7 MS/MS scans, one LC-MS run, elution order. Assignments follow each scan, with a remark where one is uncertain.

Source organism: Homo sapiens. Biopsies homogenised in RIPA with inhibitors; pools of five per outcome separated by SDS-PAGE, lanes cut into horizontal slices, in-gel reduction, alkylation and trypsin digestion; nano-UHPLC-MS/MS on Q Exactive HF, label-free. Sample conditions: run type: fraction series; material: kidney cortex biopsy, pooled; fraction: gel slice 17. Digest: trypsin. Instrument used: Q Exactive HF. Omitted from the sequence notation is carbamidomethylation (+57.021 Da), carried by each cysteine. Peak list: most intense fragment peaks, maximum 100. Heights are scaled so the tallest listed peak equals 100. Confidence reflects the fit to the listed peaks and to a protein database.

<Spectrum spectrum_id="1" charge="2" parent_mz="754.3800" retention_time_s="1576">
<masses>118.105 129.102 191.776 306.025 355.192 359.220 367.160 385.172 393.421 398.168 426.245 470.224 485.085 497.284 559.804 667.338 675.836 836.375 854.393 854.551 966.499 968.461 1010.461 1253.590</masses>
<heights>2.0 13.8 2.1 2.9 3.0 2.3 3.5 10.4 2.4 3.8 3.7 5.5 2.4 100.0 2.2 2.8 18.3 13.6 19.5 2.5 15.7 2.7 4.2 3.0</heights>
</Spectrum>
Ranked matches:
#1 GVPGTEPEKDPGPRA at M+1, probability 0.80
Fragment annotation: 129.10 a2; 367.16 int(DPGP); 385.17 int(PGTE); 470.22 int(PEKD); 497.28 y5; 675.84 y13^2; 966.50 y9; 1010.46 b10; 1253.59 y12

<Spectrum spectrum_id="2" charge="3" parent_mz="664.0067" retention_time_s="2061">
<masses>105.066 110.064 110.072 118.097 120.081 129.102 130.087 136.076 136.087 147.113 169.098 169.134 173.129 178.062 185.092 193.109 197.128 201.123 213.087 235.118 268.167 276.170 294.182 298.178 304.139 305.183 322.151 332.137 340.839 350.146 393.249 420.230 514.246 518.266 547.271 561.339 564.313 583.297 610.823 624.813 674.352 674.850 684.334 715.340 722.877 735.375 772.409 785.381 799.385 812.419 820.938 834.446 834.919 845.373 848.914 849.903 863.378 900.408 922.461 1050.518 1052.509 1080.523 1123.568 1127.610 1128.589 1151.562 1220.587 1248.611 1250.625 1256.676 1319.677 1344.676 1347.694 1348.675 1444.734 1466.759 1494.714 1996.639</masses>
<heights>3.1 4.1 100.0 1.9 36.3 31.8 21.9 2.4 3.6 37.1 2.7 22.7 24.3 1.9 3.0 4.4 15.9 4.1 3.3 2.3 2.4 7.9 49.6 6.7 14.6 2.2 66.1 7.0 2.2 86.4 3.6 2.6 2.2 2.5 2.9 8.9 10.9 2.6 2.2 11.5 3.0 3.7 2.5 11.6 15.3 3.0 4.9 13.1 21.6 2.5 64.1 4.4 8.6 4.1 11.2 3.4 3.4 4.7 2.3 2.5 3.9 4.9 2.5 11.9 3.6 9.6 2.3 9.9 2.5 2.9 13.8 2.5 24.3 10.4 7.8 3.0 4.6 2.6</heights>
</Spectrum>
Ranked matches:
#1 [Delta:H(2)C(2)]-EGHPVTSEPSRPEPAVFK, probability 0.65
Fragment annotation: 110.07 immonium H; 120.08 immonium F; 129.10 y1-18; 130.09 y1-17; 147.11 y1; 169.10 int(PA); 173.13 int(VT-28); 185.09 a2; 197.13 y3^2; 201.12 int(VT); 213.09 b2; 235.12 int(HP); 268.17 int(PAV); 276.17 y2-18; 294.18 y2; 298.18 int(PVT); 322.15 a3; 332.14 b3-18; 350.15 b3; 393.25 y3; 561.34 y5; 564.31 y10^2; 715.34 b13^2; 722.88 y13^2; 772.41 y14^2; 799.39 b15^2; 812.42 y15-17^2; 820.94 y15^2; 845.37 b8-18; 848.91 b16^2; 922.46 b17^2; 1127.61 y10; 1256.68 y11; 1444.73 y13

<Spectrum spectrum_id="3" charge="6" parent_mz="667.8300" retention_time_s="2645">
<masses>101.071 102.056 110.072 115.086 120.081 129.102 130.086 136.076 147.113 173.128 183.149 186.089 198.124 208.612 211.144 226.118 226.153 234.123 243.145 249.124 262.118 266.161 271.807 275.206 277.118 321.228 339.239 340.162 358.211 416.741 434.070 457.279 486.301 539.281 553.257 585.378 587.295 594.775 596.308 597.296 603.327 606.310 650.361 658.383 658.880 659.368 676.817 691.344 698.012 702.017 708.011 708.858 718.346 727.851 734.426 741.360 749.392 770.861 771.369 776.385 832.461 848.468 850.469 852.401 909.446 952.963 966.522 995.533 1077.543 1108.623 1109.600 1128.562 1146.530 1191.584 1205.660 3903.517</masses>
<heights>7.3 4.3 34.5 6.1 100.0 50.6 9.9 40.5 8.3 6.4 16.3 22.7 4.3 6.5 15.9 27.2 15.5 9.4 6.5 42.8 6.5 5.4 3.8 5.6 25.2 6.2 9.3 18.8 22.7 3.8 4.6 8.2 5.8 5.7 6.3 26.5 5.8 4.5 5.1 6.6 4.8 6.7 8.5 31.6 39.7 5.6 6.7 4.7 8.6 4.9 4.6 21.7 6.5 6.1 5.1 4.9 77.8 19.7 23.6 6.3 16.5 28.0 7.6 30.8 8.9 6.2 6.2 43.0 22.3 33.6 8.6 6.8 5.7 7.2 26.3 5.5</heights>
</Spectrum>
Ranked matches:
#1 FEGQFSIN[Deamidated]KVPGNFHVSTHSATAQPQNPDMTHVIHK, probability 0.25
#2 FEGQFSINKVPGN[Deamidated]FHVSTHSATAQPQNPDMTHVIHK, probability 0.20
#3 FEGQFSINKVPGNFHVSTHSATAQPQNPDMTHVIHK at M+1, probability 0.05
#4 FEGQ[Deamidated]FSINKVPGNFHVSTHSATAQPQNPDMTHVIHK, probability 0.05
Either deamidation, or the instrument picked a heavier isotope.
Fragment annotation, taking the likeliest candidate: 101.07 immonium Q; 102.06 immonium E; 110.07 immonium H; 120.08 immonium F; 129.10 y1-18; 130.09 y1-17; 147.11 y1; 249.12 a2; 266.16 y2-18; 277.12 b2; 340.16 int(PQN); 539.28 y9^2; 587.30 y10-18^2; 596.31 y10^2; 708.86 y12^2; 734.43 y6; 852.40 b15^2; 1077.54 y9; 1191.58 y10

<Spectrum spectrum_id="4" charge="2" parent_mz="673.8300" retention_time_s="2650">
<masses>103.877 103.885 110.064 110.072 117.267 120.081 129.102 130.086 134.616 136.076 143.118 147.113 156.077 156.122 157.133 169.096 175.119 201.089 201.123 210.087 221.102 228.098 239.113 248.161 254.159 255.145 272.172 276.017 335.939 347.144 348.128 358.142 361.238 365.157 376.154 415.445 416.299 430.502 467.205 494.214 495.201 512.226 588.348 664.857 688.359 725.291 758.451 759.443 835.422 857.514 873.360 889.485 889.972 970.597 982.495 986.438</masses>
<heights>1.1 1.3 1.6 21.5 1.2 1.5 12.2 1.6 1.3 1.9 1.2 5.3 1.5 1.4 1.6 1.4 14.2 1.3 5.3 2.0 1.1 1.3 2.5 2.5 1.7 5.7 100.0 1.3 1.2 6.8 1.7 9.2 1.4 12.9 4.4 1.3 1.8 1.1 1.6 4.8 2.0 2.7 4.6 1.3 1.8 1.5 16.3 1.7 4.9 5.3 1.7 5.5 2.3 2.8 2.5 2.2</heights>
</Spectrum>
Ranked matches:
#1 [Acetyl]-ANHFFTVTDPR, probability 0.80
Fragment annotation: 110.07 immonium H; 120.08 immonium F; 175.12 y1; 201.12 int(TV); 210.09 b2-18; 228.10 b2; 254.16 y2-18; 255.15 y2-17; 272.17 y2; 347.14 b3-18; 348.13 b3-17; 365.16 b3; 494.21 b4-18; 495.20 b4-17; 512.23 b4; 688.36 y6; 835.42 y7; 982.50 y8

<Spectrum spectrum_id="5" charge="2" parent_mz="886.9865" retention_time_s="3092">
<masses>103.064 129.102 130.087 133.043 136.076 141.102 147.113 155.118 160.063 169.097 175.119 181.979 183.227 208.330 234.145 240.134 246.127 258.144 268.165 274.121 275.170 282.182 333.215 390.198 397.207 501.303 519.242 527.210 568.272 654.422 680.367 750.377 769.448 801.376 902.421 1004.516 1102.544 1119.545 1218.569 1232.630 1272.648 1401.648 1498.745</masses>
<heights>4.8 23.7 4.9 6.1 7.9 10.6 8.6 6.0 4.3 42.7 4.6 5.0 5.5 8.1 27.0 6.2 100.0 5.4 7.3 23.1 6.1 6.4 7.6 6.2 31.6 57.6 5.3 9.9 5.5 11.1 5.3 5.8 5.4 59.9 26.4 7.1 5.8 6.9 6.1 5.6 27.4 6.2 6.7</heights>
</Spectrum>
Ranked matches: no peptide assigned

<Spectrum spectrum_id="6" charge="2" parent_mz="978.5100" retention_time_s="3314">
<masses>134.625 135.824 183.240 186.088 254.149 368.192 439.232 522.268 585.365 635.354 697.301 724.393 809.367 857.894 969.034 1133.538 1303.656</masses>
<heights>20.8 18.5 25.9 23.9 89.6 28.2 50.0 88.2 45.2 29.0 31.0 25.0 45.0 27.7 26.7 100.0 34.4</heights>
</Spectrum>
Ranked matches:
#1 [Delta:H(2)C(2)]-VQNATLAVANITNADSATR, probability 0.40
Fragment annotation: 186.09 int(NA); 254.15 b2; 368.19 b3; 439.23 b4; 522.27 b5-18; 635.35 b6-18; 724.39 b7; 1133.54 y11; 1303.66 y13

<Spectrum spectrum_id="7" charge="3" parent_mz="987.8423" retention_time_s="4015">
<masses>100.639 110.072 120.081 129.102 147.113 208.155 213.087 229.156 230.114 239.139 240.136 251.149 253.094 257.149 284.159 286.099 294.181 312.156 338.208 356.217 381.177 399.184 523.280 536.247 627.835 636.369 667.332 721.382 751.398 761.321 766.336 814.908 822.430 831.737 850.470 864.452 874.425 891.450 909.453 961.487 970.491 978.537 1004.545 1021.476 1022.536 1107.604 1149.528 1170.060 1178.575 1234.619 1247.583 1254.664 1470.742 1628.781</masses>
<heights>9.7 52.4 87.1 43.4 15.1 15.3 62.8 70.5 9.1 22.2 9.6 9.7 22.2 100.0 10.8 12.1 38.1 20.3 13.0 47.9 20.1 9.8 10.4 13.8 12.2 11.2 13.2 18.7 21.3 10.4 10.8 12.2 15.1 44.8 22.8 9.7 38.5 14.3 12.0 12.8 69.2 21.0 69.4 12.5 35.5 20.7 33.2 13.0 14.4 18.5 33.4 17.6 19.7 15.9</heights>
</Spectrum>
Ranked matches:
#1 [Acetyl]-TIVLHDTSLPDVSATDFEKVDLTQFK, probability 0.85
Fragment annotation: 110.07 immonium H; 120.08 immonium F; 129.10 y1-18; 147.11 y1; 213.09 int(PD); 229.16 a2; 230.11 int(TQ); 239.14 b2-18; 251.15 int(LH); 253.09 int(HD); 257.15 b2; 294.18 y2; 312.16 int(PDV); 338.21 b3-18; 356.22 b3; 399.18 int(PDVS); 523.28 y4; 627.84 y10^2; 636.37 y5; 721.38 b6; 751.40 y6; 814.91 y14^2; 822.43 b7; 850.47 y7; 864.45 y15^2; 891.45 b8-18; 909.45 b8; 961.49 y17-18^2; 970.49 y17^2; 1004.55 b9-18; 1022.54 b9; 1107.60 y9; 1170.06 y21-17^2; 1178.58 y21^2; 1234.62 b11; 1254.66 y10; 1470.74 y12